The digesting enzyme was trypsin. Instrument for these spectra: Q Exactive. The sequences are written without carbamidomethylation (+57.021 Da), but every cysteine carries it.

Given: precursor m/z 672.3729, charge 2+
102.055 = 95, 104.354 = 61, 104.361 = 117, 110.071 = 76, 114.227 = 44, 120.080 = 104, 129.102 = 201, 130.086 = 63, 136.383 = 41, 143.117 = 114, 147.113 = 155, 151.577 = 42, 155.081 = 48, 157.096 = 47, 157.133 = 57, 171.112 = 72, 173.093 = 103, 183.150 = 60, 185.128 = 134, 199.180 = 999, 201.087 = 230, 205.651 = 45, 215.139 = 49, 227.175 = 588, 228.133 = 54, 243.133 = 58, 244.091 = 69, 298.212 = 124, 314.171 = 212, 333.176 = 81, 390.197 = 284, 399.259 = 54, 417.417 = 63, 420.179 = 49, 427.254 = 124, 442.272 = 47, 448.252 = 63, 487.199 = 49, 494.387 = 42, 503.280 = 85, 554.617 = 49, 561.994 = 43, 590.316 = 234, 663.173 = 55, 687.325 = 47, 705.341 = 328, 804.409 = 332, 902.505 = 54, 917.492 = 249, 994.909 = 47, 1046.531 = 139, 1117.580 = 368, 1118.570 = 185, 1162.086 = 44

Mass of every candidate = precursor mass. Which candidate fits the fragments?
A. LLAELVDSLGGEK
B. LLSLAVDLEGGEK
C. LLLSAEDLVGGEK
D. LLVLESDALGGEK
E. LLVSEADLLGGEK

Which one? A, LLAELVDSLGGEK.

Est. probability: 0.99
Interpreted peaks: a2 199.180, b2 227.175, y11 1117.580, y8 804.409, y7 705.341, y4 390.197, y9 917.492, y6 590.316, int(AE) 201.087, int(LAE) 314.171, y1-H2O 129.102, y1 147.113, y10 1046.531, int(LA) 185.128, b4 427.254, b3 298.212, int(LG-CO) 143.117, int(AE-CO) 173.093, imm E 102.055, y5 503.280, y3 333.176, int(LG) 171.112, int(GGE) 244.091, y1-NH3 130.086, int(EL) 243.133, int(LA-CO) 157.133, int(LGG) 228.133, a4 399.259, int(EL-CO) 215.139, y7-H2O 687.325